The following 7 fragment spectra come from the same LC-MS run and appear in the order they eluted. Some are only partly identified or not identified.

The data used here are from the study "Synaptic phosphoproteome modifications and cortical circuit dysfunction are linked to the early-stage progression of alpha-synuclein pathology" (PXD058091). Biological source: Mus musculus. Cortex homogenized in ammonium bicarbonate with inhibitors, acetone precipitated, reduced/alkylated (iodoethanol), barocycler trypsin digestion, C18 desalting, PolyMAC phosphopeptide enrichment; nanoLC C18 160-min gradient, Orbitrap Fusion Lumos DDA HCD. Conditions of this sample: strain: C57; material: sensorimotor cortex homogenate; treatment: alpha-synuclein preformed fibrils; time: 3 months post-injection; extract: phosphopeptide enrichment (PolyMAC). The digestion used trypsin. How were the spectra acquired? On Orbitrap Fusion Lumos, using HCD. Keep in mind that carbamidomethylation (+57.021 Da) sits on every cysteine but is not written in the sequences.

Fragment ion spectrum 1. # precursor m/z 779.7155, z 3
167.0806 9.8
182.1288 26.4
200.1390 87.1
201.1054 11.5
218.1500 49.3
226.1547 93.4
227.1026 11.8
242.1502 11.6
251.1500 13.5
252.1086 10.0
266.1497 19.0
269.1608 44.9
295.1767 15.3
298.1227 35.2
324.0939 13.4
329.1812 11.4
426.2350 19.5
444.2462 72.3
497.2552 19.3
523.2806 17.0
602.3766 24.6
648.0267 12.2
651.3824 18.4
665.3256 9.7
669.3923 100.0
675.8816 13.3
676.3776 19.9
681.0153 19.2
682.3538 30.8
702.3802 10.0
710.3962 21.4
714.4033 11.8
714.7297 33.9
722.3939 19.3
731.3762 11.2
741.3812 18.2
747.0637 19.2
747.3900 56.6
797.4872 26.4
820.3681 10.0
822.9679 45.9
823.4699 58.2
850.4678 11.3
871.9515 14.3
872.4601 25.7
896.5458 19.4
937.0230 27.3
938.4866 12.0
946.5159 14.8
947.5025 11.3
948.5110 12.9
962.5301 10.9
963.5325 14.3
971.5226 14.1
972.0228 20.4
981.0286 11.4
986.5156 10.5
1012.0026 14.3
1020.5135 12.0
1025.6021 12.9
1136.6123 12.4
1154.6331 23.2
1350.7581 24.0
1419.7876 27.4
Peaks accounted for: 218.1500 [y2]; 444.2462 [y4]; 669.3923 [y6]; 797.4872 [y7]; 896.5458 [y8]; 1025.6021 [y9]; 1154.6331 [y10]; 1350.7581 [y12]; 675.8816 [y12 2+]; 871.9515 [y15 2+]; 200.1390 [b2]; 298.1227 [b5 2+]; 820.3681 [b7]; 329.1812 [y3-H2O]; 426.2350 [y4-H2O]; 651.3824 [y6-H2O]; 1136.6123 [y10-H2O]; 1419.7876 [y13-H3PO4]; 710.3962 [y13-H3PO4 2+]; 822.9679 [y15-H3PO4 2+]; 937.0230 [y17-H3PO4 2+]; 1020.5135 [y18-H3PO4 2+]; 182.1288 [b2-H2O]; 269.1608 [b3-H3PO4]; 497.2552 [b5-H3PO4]; 722.3939 [b7-H3PO4]; 747.0637 [precursor-H3PO4 3+]; 226.1547 [PK internal]; 227.1026 [PE internal]; 676.3776 [y12 2+ isotope]; 823.4699 [y15-H3PO4 2+ isotope]; 872.4601 [y15 2+ isotope]
Assignment: AKS[Phospho]PMPKS[Phospho]PVEEVKPKPEAK
Confidence: confident, 99%
PTMs: phosphorylation on S3 and phosphorylation on S8
Monoisotopic mass: 2336.1252 Da
Bonds covered: 11 of 19
Residues whose order the peaks leave open: A1-K2, S3-M5, P6-K7, P9-V10, P15-K16, P17-E18, A19-K20

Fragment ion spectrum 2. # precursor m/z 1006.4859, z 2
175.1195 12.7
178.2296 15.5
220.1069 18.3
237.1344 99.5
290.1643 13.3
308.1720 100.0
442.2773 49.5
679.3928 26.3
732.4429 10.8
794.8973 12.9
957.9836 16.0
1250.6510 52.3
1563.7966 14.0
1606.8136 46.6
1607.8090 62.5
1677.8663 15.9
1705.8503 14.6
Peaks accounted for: 175.1195 [y1]; 442.2773 [y4]; 237.1344 [b2]; 308.1720 [b3]; 679.3928 [y7-H3PO4]; 1250.6510 [y13-H3PO4]; 1606.8136 [y17-H3PO4]; 1677.8663 [y18-H3PO4]; 290.1643 [b3-H2O]; 1607.8090 [y17-H3PO4 isotope]
Assignment: VHAPSATPSTSAQPAS[Phospho]PVAR
Confidence: fairly confident, 90%
PTMs: phosphorylation on S16
Monoisotopic mass: 2010.9524 Da
Bonds covered: 4 of 19
Residues whose order the peaks leave open: V1-H2, P4-S16, P17-A19

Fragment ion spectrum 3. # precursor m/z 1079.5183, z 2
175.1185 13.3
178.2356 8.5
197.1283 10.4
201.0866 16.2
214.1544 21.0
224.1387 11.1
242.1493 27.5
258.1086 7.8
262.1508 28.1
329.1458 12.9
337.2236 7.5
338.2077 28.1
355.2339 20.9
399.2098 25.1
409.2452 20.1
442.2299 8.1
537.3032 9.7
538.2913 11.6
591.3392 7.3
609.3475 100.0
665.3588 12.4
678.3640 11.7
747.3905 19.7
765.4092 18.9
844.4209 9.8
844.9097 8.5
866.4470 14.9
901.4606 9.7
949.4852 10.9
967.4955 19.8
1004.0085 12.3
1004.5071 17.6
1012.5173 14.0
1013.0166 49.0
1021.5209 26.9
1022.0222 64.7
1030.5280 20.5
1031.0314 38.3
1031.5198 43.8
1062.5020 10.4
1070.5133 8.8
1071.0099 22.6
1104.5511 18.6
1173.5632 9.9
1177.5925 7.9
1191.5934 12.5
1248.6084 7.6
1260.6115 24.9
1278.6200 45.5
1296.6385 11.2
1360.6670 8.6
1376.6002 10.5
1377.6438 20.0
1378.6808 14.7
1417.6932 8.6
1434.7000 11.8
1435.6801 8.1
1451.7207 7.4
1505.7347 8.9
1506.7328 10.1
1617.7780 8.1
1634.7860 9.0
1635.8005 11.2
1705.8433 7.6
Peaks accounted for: 175.1185 [y1]; 262.1508 [y2]; 399.2098 [y3]; 609.3475 [y5]; 1376.6002 [y12]; 242.1493 [b2]; 355.2339 [b3]; 591.3392 [y5-H2O]; 678.3640 [y6-H3PO4]; 866.4470 [y8-H3PO4]; 967.4955 [y9-H3PO4]; 1104.5511 [y10-H3PO4]; 1191.5934 [y11-H3PO4]; 1505.7347 [y14-H3PO4]; 1634.7860 [y15-H3PO4]; 224.1387 [b2-H2O]; 337.2236 [b3-H2O]; 338.2077 [b3-NH3]; 409.2452 [b4-NH3]; 537.3032 [b5-H2O]; 538.2913 [b5-NH3]; 665.3588 [b6-H2O]; 765.4092 [b7-NH3]; 1177.5925 [b11-NH3]; 1278.6200 [b12-NH3]; 1451.7207 [b14-H3PO4]; 214.1544 [a2]; 1030.5280 [precursor-H3PO4 2+]; 1070.5133 [precursor-H2O 2+]; 1071.0099 [precursor-NH3 2+]; 201.0866 [AE internal]; 258.1086 [EQ internal]; 329.1458 [AEQ internal]; 442.2299 [LAEQ internal]; 1031.0314 [precursor-H3PO4 2+ isotope]; 1506.7328 [y14-H3PO4 isotope]; 1635.8005 [y15-H3PO4 isotope]
Assignment: QLLAEQVSSHTTSS[Phospho]PLHSR
Confidence: confident, 98%
PTMs: phosphorylation on S14
Monoisotopic mass: 2157.0216 Da
Bonds covered: 7 of 18
Residues whose order the peaks leave open: Q1-L2, A4-V7, S8-S14, P15-L16

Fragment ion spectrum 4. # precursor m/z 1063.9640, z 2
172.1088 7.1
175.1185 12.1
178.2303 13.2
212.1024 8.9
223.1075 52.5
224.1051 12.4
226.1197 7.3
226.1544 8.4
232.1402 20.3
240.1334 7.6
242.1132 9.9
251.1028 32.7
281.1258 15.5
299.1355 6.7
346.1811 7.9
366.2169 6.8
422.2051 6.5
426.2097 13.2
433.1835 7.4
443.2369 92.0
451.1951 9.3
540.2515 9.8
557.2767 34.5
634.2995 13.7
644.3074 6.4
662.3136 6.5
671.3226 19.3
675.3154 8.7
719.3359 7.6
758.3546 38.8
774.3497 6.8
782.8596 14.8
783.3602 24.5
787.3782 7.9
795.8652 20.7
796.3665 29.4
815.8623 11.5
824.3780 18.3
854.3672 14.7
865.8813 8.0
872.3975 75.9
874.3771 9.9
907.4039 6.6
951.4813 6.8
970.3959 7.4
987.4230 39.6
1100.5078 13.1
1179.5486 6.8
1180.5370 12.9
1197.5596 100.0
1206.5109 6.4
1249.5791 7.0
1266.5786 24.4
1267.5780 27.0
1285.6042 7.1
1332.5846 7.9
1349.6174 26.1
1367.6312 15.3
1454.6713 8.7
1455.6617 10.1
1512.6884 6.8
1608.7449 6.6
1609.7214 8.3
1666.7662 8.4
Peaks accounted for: 175.1185 [y1]; 232.1402 [y2]; 346.1811 [y3]; 443.2369 [y4]; 557.2767 [y5]; 671.3226 [y6]; 758.3546 [y7]; 872.3975 [y8]; 987.4230 [y9]; 1100.5078 [y10]; 1197.5596 [y11]; 251.1028 [b2]; 662.3136 [b7]; 426.2097 [y4-NH3]; 540.2515 [y5-NH3]; 970.3959 [y9-NH3]; 1179.5486 [y11-H2O]; 1180.5370 [y11-NH3]; 1266.5786 [y12-H3PO4]; 1367.6312 [y13-H3PO4]; 1454.6713 [y14-H3PO4]; 1608.7449 [y16-H3PO4]; 644.3074 [b7-H2O]; 223.1075 [a2]; 212.1024 [NP internal]; 224.1051 [PGS-H2O internal]; 242.1132 [PGS internal]; 299.1355 [GPGS internal]; 1267.5780 [y12-H3PO4 isotope]
Assignment: SYLGPGSTS[Phospho]PLDNSNNPNGR
Confidence: confident, 98%
PTMs: phosphorylation on S9
Monoisotopic mass: 2125.9066 Da
Bonds covered: 13 of 19
Residues whose order the peaks leave open: S1-Y2, L3-S7, T8-S9

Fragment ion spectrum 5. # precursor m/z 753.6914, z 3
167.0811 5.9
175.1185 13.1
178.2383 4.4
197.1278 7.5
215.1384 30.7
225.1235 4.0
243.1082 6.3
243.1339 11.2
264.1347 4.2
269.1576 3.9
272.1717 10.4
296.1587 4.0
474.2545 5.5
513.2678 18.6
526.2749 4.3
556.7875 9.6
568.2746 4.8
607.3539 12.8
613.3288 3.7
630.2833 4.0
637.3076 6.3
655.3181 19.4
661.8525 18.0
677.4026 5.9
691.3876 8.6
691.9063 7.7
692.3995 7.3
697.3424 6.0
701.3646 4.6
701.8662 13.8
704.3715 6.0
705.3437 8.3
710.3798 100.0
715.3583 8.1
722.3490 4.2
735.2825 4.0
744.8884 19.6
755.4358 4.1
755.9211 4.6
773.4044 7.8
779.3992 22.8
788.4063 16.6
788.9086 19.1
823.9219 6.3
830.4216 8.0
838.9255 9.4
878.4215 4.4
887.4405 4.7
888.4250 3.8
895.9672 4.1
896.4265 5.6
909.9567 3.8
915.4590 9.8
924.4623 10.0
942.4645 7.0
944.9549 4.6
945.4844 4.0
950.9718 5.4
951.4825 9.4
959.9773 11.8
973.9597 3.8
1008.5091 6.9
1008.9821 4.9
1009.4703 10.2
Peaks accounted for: 175.1185 [y1]; 715.3583 [y6]; 513.2678 [y9 2+]; 556.7875 [y10 2+]; 613.3288 [y11 2+]; 661.8525 [y12 2+]; 710.3798 [y13 2+]; 944.9549 [y17 2+]; 1008.9821 [y19 2+]; 243.1339 [b2]; 697.3424 [y6-H2O]; 1008.5091 [y9-NH3]; 701.3646 [y13-H2O 2+]; 701.8662 [y13-NH3 2+]; 744.8884 [y14-H3PO4 2+]; 788.4063 [y15-H3PO4 2+]; 838.9255 [y16-H3PO4 2+]; 895.9672 [y17-H3PO4 2+]; 924.4623 [y18-H3PO4 2+]; 959.9773 [y19-H3PO4 2+]; 225.1235 [b2-H2O]; 296.1587 [b3-H2O]; 568.2746 [b6-H2O]; 215.1384 [a2]; 243.1082 [AGN internal]; 788.9086 [y15-H3PO4 2+ isotope]
Assignment: ELAGNTSS[Phospho]PPLSPGRPSPMQR
Confidence: confident, 98%
PTMs: phosphorylation on S8
Monoisotopic mass: 2258.0515 Da
Bonds covered: 9 of 20
Residues whose order the peaks leave open: E1-L2, A3-G4, N5-S8, P13-R15, P16-Q20

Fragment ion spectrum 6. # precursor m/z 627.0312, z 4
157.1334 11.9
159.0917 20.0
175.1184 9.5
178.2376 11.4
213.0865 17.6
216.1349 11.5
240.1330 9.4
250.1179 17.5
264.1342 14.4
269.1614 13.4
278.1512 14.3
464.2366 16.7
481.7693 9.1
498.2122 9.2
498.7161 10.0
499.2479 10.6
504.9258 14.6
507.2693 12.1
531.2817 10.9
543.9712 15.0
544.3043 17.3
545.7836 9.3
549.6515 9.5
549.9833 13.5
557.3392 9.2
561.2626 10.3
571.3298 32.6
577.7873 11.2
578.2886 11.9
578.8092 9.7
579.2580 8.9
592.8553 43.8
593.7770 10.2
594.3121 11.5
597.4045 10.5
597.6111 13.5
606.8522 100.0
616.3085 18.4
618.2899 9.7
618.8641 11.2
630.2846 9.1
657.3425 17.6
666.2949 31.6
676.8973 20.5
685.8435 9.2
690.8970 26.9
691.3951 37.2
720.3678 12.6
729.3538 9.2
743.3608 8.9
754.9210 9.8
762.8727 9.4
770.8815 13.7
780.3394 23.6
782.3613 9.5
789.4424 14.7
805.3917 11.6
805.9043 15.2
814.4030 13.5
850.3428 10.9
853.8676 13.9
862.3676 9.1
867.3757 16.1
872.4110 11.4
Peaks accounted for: 278.1512 [y2]; 464.2366 [y3]; 579.2580 [y4]; 666.2949 [y5]; 780.3394 [y6]; 867.3757 [y7]; 657.3425 [b11 2+]; 685.8435 [b12 2+]; 561.2626 [y4-H2O]; 850.3428 [y7-NH3]; 862.3676 [y15-H3PO4 2+]; 720.3678 [b13-H3PO4 2+]; 770.8815 [b14-H3PO4 2+]; 814.4030 [b15-H3PO4 2+]; 159.0917 [immonium W]
Assignment: KIAELEEERSQGS[Phospho]TSNSDWMK
Confidence: fairly confident, 85%
Other possibilities: KIAELEEERSQGST[Phospho]SNSDWMK, doubtful, 5%; KIAELEEERS[Phospho]QGSTSNSDWMK, doubtful, 5%
The fragments leave the site open.
PTMs: phosphorylation on S13
Monoisotopic mass: 2504.0890 Da
Bonds covered: 8 of 20
Residues whose order the peaks leave open: K1-Q11, S13-T14, M20-K21

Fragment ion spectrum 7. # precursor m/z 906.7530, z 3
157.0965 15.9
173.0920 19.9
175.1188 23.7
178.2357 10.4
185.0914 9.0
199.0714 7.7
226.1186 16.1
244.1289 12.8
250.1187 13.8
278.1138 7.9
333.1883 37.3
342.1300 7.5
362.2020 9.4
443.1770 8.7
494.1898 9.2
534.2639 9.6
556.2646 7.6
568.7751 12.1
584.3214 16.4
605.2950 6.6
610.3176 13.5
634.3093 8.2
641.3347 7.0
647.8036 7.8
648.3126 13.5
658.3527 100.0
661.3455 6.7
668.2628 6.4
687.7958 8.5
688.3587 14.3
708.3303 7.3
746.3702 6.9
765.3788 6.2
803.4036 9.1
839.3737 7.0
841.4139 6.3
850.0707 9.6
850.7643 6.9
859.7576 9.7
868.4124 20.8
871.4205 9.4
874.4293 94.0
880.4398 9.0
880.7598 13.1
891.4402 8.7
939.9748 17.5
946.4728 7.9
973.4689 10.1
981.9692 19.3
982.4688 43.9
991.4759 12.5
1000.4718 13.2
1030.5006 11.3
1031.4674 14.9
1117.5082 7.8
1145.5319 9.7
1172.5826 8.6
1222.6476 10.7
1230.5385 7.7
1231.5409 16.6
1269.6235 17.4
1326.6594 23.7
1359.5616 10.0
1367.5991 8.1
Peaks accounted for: 175.1188 [y1]; 333.1883 [y3]; 658.3527 [y6]; 1172.5826 [y12]; 1326.6594 [y14]; 173.0920 [b2]; 244.1289 [b3]; 534.2639 [b10 2+]; 1031.4674 [y20-NH3 2+]; 226.1186 [b3-H2O]; 568.7751 [b11-H3PO4 2+]; 647.8036 [b13-H3PO4 2+]; 687.7958 [b13-H2O 2+]; 981.9692 [b21-H3PO4 2+]; 982.4688 [b21-H3PO4 2+ isotope]
Assignment: TAAPSPDRRDS[Phospho]ASPGAASGLDPLDSAR
Confidence: tentative, 45%
Other possibilities: TAAPSPDRRDSAS[Phospho]PGAASGLDPLDSAR, doubtful, 35%; TAAPS[Phospho]PDRRDSASPGAASGLDPLDSAR, doubtful, 10%
The fragments leave the site open.